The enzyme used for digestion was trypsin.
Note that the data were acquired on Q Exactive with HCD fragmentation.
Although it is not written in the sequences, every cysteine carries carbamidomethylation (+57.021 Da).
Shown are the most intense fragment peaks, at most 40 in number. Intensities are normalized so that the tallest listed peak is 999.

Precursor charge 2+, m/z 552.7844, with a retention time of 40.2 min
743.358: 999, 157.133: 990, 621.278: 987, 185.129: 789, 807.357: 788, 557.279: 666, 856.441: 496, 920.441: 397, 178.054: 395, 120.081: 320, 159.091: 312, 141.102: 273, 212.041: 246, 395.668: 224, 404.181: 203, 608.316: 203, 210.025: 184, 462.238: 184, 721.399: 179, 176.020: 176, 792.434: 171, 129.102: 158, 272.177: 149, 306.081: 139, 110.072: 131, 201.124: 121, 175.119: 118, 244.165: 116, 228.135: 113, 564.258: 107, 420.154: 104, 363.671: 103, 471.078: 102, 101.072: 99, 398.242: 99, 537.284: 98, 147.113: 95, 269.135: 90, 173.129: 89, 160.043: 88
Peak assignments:
m/z 175.119: y(1) +R
m/z 564.258: y(4) +M[+15.9949]QN
m/z 621.278: y(5) +G
m/z 807.357: y(6) +W
m/z 404.181: y(6)++
m/z 920.441: y(7) +I
m/z 185.129: b(2) +AI
m/z 557.279: y(5)-CH4SO
m/z 743.358: y(6)-CH4SO
m/z 395.668: y(6)-NH3++
m/z 856.441: y(7)-CH4SO
m/z 157.133: a(2)
m/z 101.072: immonium Q
m/z 159.091: immonium W
Ranked matches:
1. AIIWGM[+15.9949]QNR (0.99)
PTMs: oxidation on M6 | Elemental formula: C48H77N15O13S | Theoretical neutral mass: 1103.5546 Da | Intensity explained: 63% | Backbone bonds with an ion: 5 of 8 | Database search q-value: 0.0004